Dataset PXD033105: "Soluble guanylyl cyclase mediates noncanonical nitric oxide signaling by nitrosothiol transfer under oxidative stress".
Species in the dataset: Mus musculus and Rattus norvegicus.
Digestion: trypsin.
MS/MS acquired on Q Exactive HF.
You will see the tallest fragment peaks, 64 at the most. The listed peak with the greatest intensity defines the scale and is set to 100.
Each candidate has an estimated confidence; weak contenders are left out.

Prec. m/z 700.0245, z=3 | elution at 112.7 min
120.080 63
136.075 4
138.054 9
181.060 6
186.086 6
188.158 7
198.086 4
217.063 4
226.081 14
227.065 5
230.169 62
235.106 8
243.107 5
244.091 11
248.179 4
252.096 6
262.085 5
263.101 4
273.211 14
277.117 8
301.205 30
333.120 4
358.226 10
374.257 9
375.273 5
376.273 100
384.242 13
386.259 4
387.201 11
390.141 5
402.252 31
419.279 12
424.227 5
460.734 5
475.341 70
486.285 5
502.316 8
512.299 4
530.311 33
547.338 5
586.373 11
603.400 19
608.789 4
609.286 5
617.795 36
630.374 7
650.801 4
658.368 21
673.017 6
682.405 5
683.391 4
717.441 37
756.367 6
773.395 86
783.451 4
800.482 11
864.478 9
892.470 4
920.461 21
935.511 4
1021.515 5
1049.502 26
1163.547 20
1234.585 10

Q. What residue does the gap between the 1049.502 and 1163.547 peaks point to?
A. It works out to 114.045, which fits asparagine (N) (residue mass 114.043).

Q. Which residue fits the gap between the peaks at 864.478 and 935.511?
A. The step is 71.033; alanine (A) has residue mass 71.037 and matches it.

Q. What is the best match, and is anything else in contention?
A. [TMT6plex]-ATQQDFENAM[Oxidation]NQVK[TMT6plex]
Estimated confidence: 99%
Other possibilities: none close

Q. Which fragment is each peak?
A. 120.080 [F immonium], 186.086 [internal-NA], 230.169 [intact tag], 235.106 [internal-DF-CO], 243.107 [internal-NQ], 244.091 [internal-QD], 262.085 [internal-M[Oxidation]N], 263.101 [internal-DF], 273.211 [a1], 277.117 [internal-FE], 301.205 [b1], 333.120 [internal-NAM[Oxidation]], 374.257 [a2], 376.273 [y1], 384.242 [b2-H2O], 390.141 [internal-M[Oxidation]NQ], 402.252 [b2], 424.227 [y5-NH3^2], 475.341 [y2], 502.316 [a3], 512.299 [b3-H2O], 530.311 [b3], 586.373 [y3-NH3], 603.400 [y3], 630.374 [a4], 658.368 [b4], 717.441 [y4], 756.367 [b5-NH3], 773.395 [b5], 800.482 [y5-CH4SO], 864.478 [y5], 892.470 [a6], 920.461 [b6], 935.511 [y6], 1021.515 [a7], 1049.502 [b7], 1163.547 [b8], 1234.585 [b9]

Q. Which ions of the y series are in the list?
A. y1, y2, y3, y4, y5 and y6.

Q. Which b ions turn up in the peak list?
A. b1, b2, b3, b4, b5, b6, b7, b8 and b9.

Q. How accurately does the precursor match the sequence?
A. By calculation the m/z is 700.0262, which means an error of -2.4 ppm.

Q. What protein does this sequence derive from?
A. Enoyl-CoA delta isomerase 2 (Eci2, Q5XIC0, Rattus norvegicus), residues 36 to 49.